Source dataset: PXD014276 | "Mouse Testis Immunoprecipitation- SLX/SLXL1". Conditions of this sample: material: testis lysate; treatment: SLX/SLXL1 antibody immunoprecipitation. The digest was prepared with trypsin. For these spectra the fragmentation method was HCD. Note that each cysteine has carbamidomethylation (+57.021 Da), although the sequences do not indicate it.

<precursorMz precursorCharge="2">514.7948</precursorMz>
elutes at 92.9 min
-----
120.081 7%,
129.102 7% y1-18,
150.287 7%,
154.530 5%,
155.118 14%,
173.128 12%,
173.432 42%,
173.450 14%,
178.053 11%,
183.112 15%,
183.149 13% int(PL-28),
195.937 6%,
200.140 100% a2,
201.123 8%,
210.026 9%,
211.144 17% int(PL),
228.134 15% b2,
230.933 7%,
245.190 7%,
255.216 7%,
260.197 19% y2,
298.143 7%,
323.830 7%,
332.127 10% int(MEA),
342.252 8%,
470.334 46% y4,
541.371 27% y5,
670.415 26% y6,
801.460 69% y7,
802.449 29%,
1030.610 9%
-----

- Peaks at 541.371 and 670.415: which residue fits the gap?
  The gap comes to 129.044. The residue that fits is glutamate (E), residue mass 129.043.

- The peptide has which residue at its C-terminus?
  K (lysine).

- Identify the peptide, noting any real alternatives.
  NIMEAPLLK
Chance of being right: 99%